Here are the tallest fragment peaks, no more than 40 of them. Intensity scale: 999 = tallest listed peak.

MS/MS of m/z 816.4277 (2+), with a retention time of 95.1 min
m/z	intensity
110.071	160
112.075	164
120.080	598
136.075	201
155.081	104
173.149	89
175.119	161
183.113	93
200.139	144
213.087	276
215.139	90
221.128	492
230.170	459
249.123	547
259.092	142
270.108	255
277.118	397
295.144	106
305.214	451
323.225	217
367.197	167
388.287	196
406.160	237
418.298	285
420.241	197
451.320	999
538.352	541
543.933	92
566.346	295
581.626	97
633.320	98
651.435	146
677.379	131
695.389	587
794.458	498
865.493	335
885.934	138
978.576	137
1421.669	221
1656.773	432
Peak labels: {"451.320": "y(1)+ +K(+304.21)", "566.346": "y(2)+ +D", "695.389": "y(3)+ +E", "794.458": "y(4)+ +V", "865.493": "y(5)+ +A", "978.576": "y(6)+ +L", "249.123": "b(2)+ +TF", "677.379": "y(3)-H2O+", "221.128": "a(2)+", "259.092": "internal EE", "277.118": "internal FE", "295.144": "internal FF", "406.160": "internal FEE", "120.080": "imm. F", "305.214": "cleaved tag"}
Call: TFFEELAVEDK(+304.21) (confidence 0.99)
Mods: a TMTpro tag on K11
Monoisotopic mass: 1630.8415 Da
Error: -0.4 ppm
Bond coverage: 7 of 10
Protein match: ATP-binding cassette sub-family F member 1 (Abcf1, Q6P542)
Taxon: Mus musculus
Precursor neutral mass: 1630.841 Da
Residues the ladder does not order: T1-F2, F3-E5

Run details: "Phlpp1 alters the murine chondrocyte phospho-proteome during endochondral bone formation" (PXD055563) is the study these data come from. This sample is of Mus musculus origin. Experimental condition: material: chondrocytes; extract: total protein (unenriched); fraction: 04. The digestion used trypsin. Mass spectrometer: Orbitrap Fusion Lumos.